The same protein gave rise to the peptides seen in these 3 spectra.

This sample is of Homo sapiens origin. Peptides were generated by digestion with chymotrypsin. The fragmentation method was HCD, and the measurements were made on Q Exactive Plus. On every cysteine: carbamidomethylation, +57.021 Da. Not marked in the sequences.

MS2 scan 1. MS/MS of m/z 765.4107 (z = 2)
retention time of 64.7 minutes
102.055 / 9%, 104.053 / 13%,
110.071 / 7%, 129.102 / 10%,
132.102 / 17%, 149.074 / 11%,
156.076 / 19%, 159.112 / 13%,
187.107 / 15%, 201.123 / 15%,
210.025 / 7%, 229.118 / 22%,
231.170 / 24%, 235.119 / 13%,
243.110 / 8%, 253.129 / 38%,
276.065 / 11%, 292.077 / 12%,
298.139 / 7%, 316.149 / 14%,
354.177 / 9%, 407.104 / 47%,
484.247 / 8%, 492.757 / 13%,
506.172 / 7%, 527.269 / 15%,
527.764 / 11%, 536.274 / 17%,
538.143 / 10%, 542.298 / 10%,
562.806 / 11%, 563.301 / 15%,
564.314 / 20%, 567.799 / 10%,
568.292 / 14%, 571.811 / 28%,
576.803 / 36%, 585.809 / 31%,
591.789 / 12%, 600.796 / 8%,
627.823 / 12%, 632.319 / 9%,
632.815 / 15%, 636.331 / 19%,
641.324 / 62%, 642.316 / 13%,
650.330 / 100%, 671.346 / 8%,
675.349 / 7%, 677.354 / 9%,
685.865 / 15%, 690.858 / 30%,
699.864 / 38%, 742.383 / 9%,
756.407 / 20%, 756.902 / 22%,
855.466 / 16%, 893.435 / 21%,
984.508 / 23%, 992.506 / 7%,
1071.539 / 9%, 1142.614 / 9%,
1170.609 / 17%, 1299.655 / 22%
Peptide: QERKEALESVEVL [very strong]
Ions assigned: imm. E at 102.06, y_1 at 132.10, internal SV-CO at 159.11, internal SV at 187.11, internal VE-CO at 201.12, internal VE at 229.12, y_2 at 231.17, internal ESV-H2O at 298.14, internal ESV at 316.15, b_8-NH3²⁺ at 484.25, b_8²⁺ at 492.76, b_9-H2O²⁺ at 527.27, b_9-NH3²⁺ at 527.76, b_9²⁺ at 536.27, b_4 at 542.30, b_10-H2O²⁺ at 576.80, b_10²⁺ at 585.81, b_11-H2O²⁺ at 641.32, b_11²⁺ at 650.33, b_5 at 671.35, y_6 at 675.35, b_12-H2O²⁺ at 690.86, b_12²⁺ at 699.86, b_6 at 742.38, parent-H2O²⁺ at 756.41, parent-NH3²⁺ at 756.90, b_7 at 855.47, b_8 at 984.51, b_9 at 1071.54, a_10 at 1142.61, b_10 at 1170.61, b_11 at 1299.66

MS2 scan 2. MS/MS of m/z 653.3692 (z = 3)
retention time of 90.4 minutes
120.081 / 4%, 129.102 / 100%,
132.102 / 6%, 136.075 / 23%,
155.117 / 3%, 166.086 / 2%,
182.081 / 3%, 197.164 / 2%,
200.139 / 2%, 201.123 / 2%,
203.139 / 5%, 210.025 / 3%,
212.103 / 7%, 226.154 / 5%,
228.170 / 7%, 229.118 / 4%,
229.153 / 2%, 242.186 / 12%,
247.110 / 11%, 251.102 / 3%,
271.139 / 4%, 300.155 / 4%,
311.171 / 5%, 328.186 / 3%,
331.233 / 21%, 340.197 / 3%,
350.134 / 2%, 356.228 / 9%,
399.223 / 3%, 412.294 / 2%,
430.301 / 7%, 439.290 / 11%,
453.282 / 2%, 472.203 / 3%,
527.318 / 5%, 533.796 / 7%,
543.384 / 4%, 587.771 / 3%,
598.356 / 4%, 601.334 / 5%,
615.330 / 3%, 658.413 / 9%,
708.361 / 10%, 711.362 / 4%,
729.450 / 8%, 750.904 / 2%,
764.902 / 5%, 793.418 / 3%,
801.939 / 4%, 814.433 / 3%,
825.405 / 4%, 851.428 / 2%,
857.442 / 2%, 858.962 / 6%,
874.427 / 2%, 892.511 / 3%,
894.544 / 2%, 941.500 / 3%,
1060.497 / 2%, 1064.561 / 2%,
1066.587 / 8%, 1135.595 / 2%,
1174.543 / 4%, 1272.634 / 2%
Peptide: IKNPKLEAGDYADLVKAL [very strong]
Ions assigned: y_1 at 132.10, imm. Y at 136.08, internal KA at 200.14, internal DL-CO at 201.12, y_2 at 203.14, internal NP at 212.10, internal PK at 226.15, internal VK at 228.17, internal DL at 229.12, b_2 at 242.19, internal ADL at 300.16, internal DLV at 328.19, y_3 at 331.23, internal KNP at 340.20, internal DYA at 350.13, b_3 at 356.23, internal ADLV at 399.22, y_4-H2O at 412.29, y_4 at 430.30, b_4 at 453.28, b_10²⁺ at 533.80, y_5 at 543.38, b_11²⁺ at 615.33, y_6 at 658.41, b_13²⁺ at 708.36, y_7 at 729.45, b_14²⁺ at 764.90, y_15²⁺ at 801.94, b_15²⁺ at 814.43, y_16²⁺ at 858.96, y_8 at 892.51, b_8 at 894.54, y_10 at 1064.56, b_10 at 1066.59, y_11 at 1135.60

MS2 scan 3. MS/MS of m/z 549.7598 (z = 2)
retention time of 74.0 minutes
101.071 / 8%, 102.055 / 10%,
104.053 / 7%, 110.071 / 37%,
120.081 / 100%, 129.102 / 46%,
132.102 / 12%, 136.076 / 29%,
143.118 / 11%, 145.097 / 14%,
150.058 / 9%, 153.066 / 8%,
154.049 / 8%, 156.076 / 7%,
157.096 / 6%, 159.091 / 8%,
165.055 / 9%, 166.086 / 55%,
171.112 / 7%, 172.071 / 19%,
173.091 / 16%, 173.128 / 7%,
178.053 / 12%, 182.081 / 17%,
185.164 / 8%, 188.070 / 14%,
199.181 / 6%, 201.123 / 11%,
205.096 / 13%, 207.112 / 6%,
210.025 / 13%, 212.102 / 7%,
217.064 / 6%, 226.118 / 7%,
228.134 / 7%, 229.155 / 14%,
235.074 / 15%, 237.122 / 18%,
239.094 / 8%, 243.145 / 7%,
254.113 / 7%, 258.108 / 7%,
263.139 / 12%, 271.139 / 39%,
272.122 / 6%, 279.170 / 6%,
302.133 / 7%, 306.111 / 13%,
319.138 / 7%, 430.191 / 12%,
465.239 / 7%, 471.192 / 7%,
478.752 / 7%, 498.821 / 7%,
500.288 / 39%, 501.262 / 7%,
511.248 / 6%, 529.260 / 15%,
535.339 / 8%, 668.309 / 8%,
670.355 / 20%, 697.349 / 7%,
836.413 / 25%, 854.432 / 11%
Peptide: TAEQVVSM(ox)AF [very strong]
Ions assigned: imm. Q at 101.07, imm. E at 102.06, imm. M at 104.05, imm. F at 120.08, a_2 at 145.10, y_1 at 166.09, b_2 at 173.09, y_2 at 237.12, b_3 at 302.13, internal SM(ox)A at 306.11, b_4 at 430.19, y_4 at 471.19, a_5 at 501.26, b_5-H2O at 511.25, b_5 at 529.26, b_7-H2O at 697.35

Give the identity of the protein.
Cytoskeleton-associated protein 5 (CKAP5, Q14008).